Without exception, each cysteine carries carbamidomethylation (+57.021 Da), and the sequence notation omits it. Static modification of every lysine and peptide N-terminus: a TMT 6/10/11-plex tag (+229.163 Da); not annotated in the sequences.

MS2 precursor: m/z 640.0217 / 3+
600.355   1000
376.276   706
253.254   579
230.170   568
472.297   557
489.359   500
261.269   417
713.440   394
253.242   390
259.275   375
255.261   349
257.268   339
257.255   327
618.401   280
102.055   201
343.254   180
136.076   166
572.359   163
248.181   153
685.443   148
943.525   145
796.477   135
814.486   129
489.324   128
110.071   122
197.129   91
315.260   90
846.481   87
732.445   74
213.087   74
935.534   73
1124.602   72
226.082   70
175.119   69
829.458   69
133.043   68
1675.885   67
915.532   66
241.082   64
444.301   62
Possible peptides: {"IEQLTEENNELK": "high, 99%"}
Chemical formula: C77[13C]8H142N18[15N]2O29; Calculated monoisotopic mass: 1917.0461 Da; Precursor error: -1.5 ppm; Matched intensity: 58%; Backbone bonds with an ion: 11 of 11; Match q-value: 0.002; Protein: c-Myc-binding protein (MGAL_10B092677, A0A8B6GPL4); Location: 74-85; Taxon: Mytilus galloprovincialis; Observed mass: 1917.043 Da
Peak labels: 102.055 immonium E, 230.170 tag ion, 315.260 a1, 343.254 b1, 376.276 y1, 444.301 a2, 472.297 b2, 489.359 y2, 572.359 a3, 600.355 b3, 618.401 y3, 685.443 a4, 713.440 b4, 732.445 y4, 796.477 b5-H2O, 814.486 b5, 829.458 y5-NH3, 846.481 y5, 915.532 a6, 943.525 b6

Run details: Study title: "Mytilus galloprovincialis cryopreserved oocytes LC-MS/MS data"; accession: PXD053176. Biological source: Mytilus galloprovincialis. Sample details: material: oocytes; multiplexed conditions: seawater control, DMSO 1.5 M, ethylene glycol 1.5 M, each cryoprotectant with flash freezing or monitored slow freezing; fraction: 3. Proteolysis: trypsin. The instrument in this experiment was LTQ Orbitrap Elite.